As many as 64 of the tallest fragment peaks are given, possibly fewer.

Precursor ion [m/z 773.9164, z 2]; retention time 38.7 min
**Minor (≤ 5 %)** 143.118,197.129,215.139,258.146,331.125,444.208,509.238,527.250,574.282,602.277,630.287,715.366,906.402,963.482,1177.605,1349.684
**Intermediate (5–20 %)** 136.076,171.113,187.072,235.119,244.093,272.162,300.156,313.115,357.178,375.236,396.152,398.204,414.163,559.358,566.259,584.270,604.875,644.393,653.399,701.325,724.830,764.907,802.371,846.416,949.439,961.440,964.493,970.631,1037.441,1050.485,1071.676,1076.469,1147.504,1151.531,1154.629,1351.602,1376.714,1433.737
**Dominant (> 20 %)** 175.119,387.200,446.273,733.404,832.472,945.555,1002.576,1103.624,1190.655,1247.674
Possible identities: {"IGEGSTGIVC[Propionamide]IATVR": "90%"}
Modified residues: propionamide on C10; Calculated mass: 1545.8185 Da; Matched intensity: 67%; Bond coverage: 13 of 14; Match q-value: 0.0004; From protein: Serine/threonine-protein kinase PAK 4 (PAK4, O96013); Protein positions: 327-341; Neutral mass: 1545.818 Da; Residues whose order the peaks leave open: T13-V14
What each peak is: a2 = 143.118, b2 = 171.113, y1 = 175.119, int. GE = 187.072, int. GEG = 244.093, a3 = 272.162, b3 = 300.156, int. GEGS = 331.125, b4 = 357.178, y3 = 375.236, b5 = 444.208, y4 = 446.273, b6-H2O = 527.250, y5 = 559.358, a7 = 574.282, b7-H2O = 584.270, b7 = 602.277, b8 = 715.366, y6 = 733.404, prec-H2O(2+) = 764.907, y7 = 832.472, y8 = 945.555, y9 = 1002.576, y10 = 1103.624, y11 = 1190.655, y12 = 1247.674, y13 = 1376.714, y14 = 1433.737

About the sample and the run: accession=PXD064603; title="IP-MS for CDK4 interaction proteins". The material is from Homo sapiens. Flag immunoprecipitation-mass spectrometry was used to find proteins that interact with CDK4, seeking deubiquitinases that control CDK4 stability. HEK-293T cells were transfected with Flag-tagged CDK4 or an empty Flag vector and the anti-Flag pull-downs were compared. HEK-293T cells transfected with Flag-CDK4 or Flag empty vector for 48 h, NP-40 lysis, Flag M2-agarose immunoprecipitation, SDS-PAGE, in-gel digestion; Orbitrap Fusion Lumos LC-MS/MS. Proteolysis was carried out with trypsin. Measured on Orbitrap Fusion Lumos (HCD).